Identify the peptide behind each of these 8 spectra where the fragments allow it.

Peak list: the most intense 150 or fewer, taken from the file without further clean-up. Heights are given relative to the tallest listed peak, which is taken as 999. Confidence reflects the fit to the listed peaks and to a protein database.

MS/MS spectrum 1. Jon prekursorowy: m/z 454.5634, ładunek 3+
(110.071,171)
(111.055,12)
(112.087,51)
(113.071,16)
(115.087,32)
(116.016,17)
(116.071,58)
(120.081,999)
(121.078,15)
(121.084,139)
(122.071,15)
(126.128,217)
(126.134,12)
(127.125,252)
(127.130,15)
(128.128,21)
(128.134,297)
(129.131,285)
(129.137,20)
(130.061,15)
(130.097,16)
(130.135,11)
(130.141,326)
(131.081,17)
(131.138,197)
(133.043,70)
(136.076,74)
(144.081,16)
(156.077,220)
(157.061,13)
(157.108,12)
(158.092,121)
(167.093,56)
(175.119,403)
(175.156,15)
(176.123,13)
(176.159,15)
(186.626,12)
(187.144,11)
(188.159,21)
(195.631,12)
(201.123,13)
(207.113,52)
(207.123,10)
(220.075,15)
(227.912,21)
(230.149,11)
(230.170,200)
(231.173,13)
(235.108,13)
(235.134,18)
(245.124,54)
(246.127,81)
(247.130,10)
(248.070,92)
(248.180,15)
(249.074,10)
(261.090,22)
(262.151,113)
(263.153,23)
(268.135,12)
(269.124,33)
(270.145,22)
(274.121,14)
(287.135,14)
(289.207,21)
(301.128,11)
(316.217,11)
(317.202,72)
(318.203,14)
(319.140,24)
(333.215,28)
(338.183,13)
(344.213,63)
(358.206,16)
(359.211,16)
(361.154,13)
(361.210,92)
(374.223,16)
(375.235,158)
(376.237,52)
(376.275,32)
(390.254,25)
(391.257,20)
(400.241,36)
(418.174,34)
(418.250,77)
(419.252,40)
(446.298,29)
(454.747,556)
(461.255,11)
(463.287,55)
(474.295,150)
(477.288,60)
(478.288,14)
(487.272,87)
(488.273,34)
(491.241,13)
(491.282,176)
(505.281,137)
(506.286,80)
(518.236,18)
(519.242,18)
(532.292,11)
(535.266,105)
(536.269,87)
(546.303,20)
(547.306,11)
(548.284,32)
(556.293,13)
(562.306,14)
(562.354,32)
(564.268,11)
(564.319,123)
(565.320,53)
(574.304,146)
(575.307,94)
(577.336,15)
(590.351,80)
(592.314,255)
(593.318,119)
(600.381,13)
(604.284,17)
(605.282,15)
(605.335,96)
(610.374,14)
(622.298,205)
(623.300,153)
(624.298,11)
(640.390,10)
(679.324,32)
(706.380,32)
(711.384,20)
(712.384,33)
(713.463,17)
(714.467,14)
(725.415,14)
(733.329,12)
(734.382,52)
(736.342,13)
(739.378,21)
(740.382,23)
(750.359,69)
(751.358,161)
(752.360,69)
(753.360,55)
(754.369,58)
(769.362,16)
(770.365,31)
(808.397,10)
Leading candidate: [TMT6plex]-STSSFSC[Carbamidomethyl]LSR as its M+1 isotope
Match probability: 99%
Matched intensity: 70%; Bond coverage: 9 of 9; Organism: Homo sapiens
Explained peaks: imm. R-17 112.087, imm. F 120.081, imm. F 13C 121.084, reporter 126.128, reporter 126.134, reporter 127.125, reporter 127.130, reporter 128.128, reporter 128.134, reporter 129.131, reporter 129.137, reporter 130.135, reporter 130.141, reporter 131.138, imm. C(cam) 133.043, y1-18 157.108, y1-17 158.092, y1 175.119, y1 13C 176.123, int. LS 201.123, int. SF-28 207.113, int. SC[Carbamidomethyl]-28 220.075, intact tag 230.170, intact tag 13C 231.173, int. SF 235.108, y2-17 245.124, int. C[Carbamidomethyl]L-28 246.127, int. C[Carbamidomethyl]L-28 13C 247.130, int. SC[Carbamidomethyl] 248.070, int. SC[Carbamidomethyl] 13C 249.074, y2 262.151, y2 13C 263.153, y4^2+ 268.135, int. C[Carbamidomethyl]L 274.121, a1 289.207, b1 317.202, b1 13C 318.203, y3-17 358.206, int. SC[Carbamidomethyl]L 361.154, y3 375.235, y3 13C 376.237, a2 390.254, b2-18 400.241, b2 418.250, b2 13C 419.252, a3 477.288, a3 13C 478.288, b3-18 487.272, b3-18 13C 488.273, b3 505.281, b3 13C 506.286, y4-17 518.236, y4-17 13C 519.242, y4 535.266, y4 13C 536.269, a4 564.319, a4 13C 565.320, b4-18 574.304, b4-18 13C 575.307, b4 592.314, b4 13C 593.318, y5-18 604.284, y5-18 13C 605.282, y5 622.298, y5 13C 623.300, y5 13C2 624.298, a5 711.384, a5 13C 712.384, b5 739.378, b5 13C 740.382, y6-18 751.358, y6-18 13C 752.360, y6-18 13C2 753.360, y6 769.362, y6 13C 770.365, b6-18 808.397

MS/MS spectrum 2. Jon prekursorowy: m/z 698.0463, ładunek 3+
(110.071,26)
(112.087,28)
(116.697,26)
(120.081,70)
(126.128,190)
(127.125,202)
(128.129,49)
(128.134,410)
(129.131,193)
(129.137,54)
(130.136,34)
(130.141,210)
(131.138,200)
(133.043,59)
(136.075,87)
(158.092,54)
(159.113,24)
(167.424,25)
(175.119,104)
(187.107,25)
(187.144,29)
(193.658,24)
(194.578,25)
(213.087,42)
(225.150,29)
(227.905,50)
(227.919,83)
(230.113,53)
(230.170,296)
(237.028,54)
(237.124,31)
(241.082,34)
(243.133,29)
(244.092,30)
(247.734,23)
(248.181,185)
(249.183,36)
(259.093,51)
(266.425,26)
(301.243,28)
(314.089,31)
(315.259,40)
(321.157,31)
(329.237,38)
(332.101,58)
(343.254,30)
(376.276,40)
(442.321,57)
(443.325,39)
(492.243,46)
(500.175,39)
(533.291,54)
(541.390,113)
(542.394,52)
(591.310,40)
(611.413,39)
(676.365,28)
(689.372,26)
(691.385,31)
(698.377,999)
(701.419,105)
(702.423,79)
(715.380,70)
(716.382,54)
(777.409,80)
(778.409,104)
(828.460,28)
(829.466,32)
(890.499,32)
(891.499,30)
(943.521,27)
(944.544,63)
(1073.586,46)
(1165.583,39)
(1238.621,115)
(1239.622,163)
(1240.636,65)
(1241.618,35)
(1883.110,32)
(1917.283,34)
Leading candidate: [TMT6plex]-VIVC[Carbamidomethyl]LEEELSVVTSER as its M+1 isotope
Match probability: 99%
Matched intensity: 46%; Bond coverage: 9 of 15; Organism: Homo sapiens
Explained peaks: imm. R-17 112.087, reporter 126.128, reporter 127.125, reporter 128.129, reporter 128.134, reporter 129.131, reporter 129.137, reporter 130.136, reporter 130.141, reporter 131.138, imm. C(cam) 133.043, y1-17 158.092, y1 175.119, intact tag 230.170, a1 301.243, b1 329.237, b2 442.321, y4 492.243, b3 541.390, b3 13C 542.394, y5 591.310, b4 701.419, b4 13C 702.423, y7 777.409, y7 13C 778.409, y8 890.499, y8 13C 891.499

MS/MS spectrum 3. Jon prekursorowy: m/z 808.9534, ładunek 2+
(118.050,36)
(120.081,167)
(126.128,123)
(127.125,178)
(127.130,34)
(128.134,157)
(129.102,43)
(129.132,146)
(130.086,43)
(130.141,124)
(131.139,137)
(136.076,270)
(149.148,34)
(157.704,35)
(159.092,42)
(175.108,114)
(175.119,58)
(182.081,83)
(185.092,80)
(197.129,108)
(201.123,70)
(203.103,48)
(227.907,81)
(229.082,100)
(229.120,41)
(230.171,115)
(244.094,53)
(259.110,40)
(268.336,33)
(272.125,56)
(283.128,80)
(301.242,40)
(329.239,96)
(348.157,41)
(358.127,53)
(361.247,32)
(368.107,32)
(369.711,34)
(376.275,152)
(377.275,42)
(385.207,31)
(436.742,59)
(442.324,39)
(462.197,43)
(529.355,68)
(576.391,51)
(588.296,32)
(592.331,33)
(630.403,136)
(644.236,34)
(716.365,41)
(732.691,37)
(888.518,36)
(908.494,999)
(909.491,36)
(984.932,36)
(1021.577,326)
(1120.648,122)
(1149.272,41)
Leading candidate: [TMT6plex]-VLSTYDIVITTY
Match probability: 99%
Matched intensity: 67%; Bond coverage: 9 of 11; Organism: Homo sapiens
Explained peaks: reporter 126.128, reporter 127.125, reporter 127.130, reporter 128.134, reporter 129.132, reporter 130.141, reporter 131.139, imm. Y 136.076, int. TT-28 175.108, y1 182.081, int. TT-18 185.092, int. LS 201.123, int. TT 203.103, int. DI 229.120, intact tag 230.171, y2 283.128, a1 301.242, b1 329.239, b2 442.324, b3 529.355, b4 630.403, b6 908.494, b6 13C 909.491, b7 1021.577, b8 1120.648

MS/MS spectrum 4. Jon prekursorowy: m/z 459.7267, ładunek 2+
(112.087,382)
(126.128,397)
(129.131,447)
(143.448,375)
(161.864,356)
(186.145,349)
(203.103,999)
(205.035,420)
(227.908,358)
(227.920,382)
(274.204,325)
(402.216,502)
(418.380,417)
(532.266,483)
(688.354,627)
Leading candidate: [TMT6plex]-GDEPSPS as its M+1 isotope
Match probability: 40%
Explained peaks: reporter 126.128, reporter 129.131, y2 203.103, b2 402.216

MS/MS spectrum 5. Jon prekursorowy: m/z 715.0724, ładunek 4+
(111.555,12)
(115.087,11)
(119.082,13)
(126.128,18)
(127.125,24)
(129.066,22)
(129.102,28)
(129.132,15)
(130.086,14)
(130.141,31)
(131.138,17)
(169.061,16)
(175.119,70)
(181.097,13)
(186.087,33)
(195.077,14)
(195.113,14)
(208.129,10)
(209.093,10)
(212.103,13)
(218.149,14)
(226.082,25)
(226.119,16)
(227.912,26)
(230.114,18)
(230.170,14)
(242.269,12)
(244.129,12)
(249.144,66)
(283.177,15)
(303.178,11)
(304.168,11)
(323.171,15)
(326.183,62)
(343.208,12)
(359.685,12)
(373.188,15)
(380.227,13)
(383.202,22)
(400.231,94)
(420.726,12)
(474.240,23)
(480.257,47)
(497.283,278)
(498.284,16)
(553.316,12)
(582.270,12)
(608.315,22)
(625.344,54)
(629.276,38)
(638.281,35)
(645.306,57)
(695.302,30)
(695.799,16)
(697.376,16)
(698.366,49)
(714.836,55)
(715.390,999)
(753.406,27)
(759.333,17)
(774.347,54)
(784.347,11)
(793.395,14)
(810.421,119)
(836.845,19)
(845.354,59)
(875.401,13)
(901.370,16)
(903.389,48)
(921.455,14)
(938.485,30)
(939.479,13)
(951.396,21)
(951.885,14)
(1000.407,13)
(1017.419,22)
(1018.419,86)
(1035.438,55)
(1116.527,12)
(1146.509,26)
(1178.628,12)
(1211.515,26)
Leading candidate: EDGNEEDK[TMT6plex]ENQGDETQGQQPPQR
Match probability: 99%
Matched intensity: 41%; Bond coverage: 13 of 22; Organism: Homo sapiens
Explained peaks: reporter 126.128, reporter 127.125, reporter 129.132, reporter 130.141, reporter 131.138, y1 175.119, int. QG 186.087, int. PP 195.113, int. TQ-18 212.103, int. QP 226.119, int. TQ 230.114, intact tag 230.170, y4^2+ 249.144, y2 303.178, int. QPP 323.171, y3-17 383.202, y3 400.231, y4-17 480.257, y4 497.283, y4 13C 498.284, y5-17 608.315, y5 625.344, b9-18^2+ 629.276, b9^2+ 638.281, b10^2+ 695.302, b10^2+ 13C 695.799, y6 753.406, b11^2+ 759.333, y7-17 793.395, y7 810.421, b13-17^2+ 836.845, b13^2+ 845.354, b14-17^2+ 901.370, y8-17 921.455, y8 938.485, b15-18^2+ 951.396, b15-17^2+ 951.885, b8 1146.509

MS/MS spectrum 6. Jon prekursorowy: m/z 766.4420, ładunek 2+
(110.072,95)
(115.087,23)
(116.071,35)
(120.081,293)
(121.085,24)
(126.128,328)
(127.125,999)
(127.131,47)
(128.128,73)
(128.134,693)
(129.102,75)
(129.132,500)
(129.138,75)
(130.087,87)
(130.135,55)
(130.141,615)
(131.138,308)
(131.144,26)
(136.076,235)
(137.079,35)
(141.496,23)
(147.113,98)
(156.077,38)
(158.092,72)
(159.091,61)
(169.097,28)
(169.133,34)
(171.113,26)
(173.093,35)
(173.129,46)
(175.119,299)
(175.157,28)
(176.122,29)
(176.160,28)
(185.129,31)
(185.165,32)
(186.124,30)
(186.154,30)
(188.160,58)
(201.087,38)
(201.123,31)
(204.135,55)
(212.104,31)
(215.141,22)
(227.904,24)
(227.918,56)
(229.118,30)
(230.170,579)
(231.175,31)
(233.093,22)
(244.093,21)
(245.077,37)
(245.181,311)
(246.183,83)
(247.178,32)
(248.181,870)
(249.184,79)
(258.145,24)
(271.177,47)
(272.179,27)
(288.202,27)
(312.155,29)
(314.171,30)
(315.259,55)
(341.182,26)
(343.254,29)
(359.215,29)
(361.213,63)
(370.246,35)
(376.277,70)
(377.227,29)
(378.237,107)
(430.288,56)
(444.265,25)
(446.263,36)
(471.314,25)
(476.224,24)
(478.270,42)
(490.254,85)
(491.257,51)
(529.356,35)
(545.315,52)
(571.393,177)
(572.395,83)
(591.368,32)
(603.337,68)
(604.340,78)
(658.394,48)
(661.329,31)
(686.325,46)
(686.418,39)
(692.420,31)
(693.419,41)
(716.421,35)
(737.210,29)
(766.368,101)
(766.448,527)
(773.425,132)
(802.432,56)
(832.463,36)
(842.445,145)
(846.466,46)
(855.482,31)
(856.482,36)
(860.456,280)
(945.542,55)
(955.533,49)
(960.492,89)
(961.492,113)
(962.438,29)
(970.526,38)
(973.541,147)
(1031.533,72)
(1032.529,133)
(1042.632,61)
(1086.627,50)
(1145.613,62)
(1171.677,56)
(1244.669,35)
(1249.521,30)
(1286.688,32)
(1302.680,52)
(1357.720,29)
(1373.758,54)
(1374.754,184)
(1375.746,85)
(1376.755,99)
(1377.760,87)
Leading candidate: [TMT6plex]-MELLEDALVLR as its M+1 isotope
Match probability: 90%
Matched intensity: 46%; Bond coverage: 9 of 10; Organism: Homo sapiens
Explained peaks: reporter 126.128, reporter 127.125, reporter 127.131, reporter 128.128, reporter 128.134, reporter 129.132, reporter 129.138, reporter 130.135, reporter 130.141, reporter 131.138, reporter 131.144, y1-17 158.092, y1 175.119, y1 13C 176.122, intact tag 230.170, intact tag 13C 231.175, y2-17 271.177, y2 288.202, b1 361.213, y3-17 370.246, b2 490.254, b2 13C 491.257, y5 571.393, y5 13C 572.395, b3 603.337, b3 13C 604.340, y6 686.418, b4 716.421, b6 960.492, b6 13C 961.492, b7 1031.533, b7 13C 1032.529

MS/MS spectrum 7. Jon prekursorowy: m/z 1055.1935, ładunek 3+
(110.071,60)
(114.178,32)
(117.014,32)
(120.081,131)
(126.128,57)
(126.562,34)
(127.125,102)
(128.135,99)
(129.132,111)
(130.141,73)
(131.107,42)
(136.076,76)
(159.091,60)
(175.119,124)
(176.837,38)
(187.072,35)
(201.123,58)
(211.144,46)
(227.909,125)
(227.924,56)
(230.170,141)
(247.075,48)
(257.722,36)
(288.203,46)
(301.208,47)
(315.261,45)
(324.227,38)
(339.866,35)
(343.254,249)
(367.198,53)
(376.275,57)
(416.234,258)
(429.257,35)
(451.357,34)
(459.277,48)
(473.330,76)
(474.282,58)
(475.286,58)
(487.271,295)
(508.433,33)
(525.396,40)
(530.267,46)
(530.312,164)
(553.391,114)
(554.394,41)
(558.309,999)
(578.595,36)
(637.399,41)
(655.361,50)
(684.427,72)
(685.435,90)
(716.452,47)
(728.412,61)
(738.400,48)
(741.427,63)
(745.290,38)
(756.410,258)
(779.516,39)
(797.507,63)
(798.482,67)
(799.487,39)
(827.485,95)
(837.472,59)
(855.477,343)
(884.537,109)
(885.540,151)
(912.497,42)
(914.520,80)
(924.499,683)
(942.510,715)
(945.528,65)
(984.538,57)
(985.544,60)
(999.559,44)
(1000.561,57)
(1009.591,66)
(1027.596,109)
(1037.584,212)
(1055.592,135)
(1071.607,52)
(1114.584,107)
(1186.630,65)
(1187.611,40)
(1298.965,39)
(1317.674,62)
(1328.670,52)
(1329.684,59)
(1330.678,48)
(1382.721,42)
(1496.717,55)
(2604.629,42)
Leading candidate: [TMT6plex]-IPLMNGEEVDMDLSAMDADSPLLWIR as its M+3 isotope
Match probability: 90%
Matched intensity: 23%; Bond coverage: 11 of 25; Organism: Homo sapiens
Explained peaks: reporter 126.128, reporter 127.125, reporter 128.135, reporter 129.132, reporter 130.141, imm. W 159.091, y1 175.119, intact tag 230.170, y2 288.203, a1 315.261, b1 343.254, y3 474.282, a3 525.396, b3 553.391, b3 13C 554.394, b4 684.427, b4 13C 685.435, y6 797.507, b5 798.482, b5 13C 799.487, y7 884.537, y7 13C 885.540, b7 984.538, b7 13C 985.544, y8 999.559, y8 13C 1000.561

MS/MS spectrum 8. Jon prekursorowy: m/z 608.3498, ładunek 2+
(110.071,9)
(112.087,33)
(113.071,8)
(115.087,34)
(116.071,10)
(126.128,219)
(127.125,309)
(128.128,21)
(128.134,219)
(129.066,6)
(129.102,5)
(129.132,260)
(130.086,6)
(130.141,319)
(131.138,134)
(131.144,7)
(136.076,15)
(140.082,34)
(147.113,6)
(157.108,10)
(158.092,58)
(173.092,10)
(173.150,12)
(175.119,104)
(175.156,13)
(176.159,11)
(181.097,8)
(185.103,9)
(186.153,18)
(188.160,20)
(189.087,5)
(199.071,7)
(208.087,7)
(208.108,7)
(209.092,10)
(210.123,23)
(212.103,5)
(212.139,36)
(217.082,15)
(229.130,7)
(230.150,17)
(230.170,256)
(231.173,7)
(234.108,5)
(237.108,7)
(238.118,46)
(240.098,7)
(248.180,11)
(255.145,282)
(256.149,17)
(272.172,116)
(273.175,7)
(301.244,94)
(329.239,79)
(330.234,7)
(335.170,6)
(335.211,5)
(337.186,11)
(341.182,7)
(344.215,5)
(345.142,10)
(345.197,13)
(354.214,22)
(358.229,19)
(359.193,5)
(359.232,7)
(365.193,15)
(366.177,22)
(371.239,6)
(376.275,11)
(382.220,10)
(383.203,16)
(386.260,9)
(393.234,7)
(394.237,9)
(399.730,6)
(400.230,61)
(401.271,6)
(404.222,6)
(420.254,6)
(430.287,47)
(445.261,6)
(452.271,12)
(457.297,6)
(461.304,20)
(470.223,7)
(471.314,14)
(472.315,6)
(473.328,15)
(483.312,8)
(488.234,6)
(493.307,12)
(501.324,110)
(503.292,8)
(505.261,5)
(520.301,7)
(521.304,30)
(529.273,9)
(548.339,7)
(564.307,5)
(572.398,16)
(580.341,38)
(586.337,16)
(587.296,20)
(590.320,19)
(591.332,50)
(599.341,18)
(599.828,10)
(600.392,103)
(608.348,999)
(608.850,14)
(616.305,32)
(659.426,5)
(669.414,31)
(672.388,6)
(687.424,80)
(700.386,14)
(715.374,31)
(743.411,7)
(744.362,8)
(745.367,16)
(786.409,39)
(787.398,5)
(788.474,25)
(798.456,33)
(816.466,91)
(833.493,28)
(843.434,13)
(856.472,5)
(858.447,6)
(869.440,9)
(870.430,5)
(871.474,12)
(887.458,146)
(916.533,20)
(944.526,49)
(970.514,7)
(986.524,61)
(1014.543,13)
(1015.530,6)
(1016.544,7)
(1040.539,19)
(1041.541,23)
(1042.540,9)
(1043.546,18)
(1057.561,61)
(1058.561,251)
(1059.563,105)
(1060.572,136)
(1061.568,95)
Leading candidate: [TMT6plex]-VTAVSEQPR
Match probability: 99%
Matched intensity: 71%; Bond coverage: 8 of 8; Organism: Homo sapiens
Explained peaks: imm. R-17 112.087, reporter 126.128, reporter 127.125, reporter 128.128, reporter 128.134, reporter 129.132, reporter 130.141, reporter 131.138, reporter 131.144, y1-18 157.108, y1-17 158.092, int. TA 173.092, y1 175.119, int. SE-28 189.087, int. SE-18 199.071, int. SE 217.082, intact tag 230.170, intact tag 13C 231.173, y2-17 255.145, y2-17 13C 256.149, y2 272.172, y2 13C 273.175, a1 301.244, b1 329.239, int. SEQ 345.142, int. TAVS 359.193, y3-18 382.220, y3-17 383.203, y3 400.230, b2 430.287, a3 473.328, b3-18 483.312, b3 501.324, y4 529.273, a4 572.398, precursor-18^2+ 599.341, b4 600.392, precursor^2+ 608.348, precursor^2+ 13C 608.850, y5 616.305, a5 659.426, b5-18 669.414, b5 687.424, y6 715.374, y7 786.409, a6 788.474, b6-18 798.456, b6 816.466, y8-18 869.440, y8-17 870.430, y8 887.458, a7 916.533, b7 944.526

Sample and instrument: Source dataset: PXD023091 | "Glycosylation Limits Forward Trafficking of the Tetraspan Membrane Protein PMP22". Material from Homo sapiens was analysed. Conditions of this sample: strain: HEK293; material: cell lysate; treatment: anti-myc co-immunoprecipitation (PMP22 bait); extract: anti-myc immunoprecipitate; method: TMT 6-plex, MudPIT LC-MS/MS. Digested with trypsin. Fragmentation was carried out by HCD.